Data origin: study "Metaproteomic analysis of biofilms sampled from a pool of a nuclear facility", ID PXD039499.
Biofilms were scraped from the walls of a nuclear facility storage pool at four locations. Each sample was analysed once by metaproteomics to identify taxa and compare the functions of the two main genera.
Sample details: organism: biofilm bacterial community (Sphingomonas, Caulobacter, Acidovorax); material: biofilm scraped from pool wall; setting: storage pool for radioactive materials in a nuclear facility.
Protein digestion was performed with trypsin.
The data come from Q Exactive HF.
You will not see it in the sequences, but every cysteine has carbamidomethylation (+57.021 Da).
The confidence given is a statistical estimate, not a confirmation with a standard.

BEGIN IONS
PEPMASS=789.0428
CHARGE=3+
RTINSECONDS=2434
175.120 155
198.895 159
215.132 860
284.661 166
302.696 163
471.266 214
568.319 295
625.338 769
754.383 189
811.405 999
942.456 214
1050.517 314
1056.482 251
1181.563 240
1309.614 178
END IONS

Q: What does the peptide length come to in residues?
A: A total of 21 residues.

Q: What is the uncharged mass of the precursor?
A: 2364.107 Da, which is the difference m/z − 1.00728 multiplied by 3.

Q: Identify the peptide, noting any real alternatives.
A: {"IYQRPFGGMMQNMGEGPPAQR": 0.90}

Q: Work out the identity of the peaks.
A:
ion	m/z
y(1)	175.120
y(5)++	284.661
y(4)	471.266
y(5)	568.319
y(6)	625.338
y(7)	754.383
y(8)	811.405
y(9)	942.456
b(9)	1050.517
y(10)	1056.482
b(10)	1181.563
b(11)	1309.614

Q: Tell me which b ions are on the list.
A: b9, b10 and b11.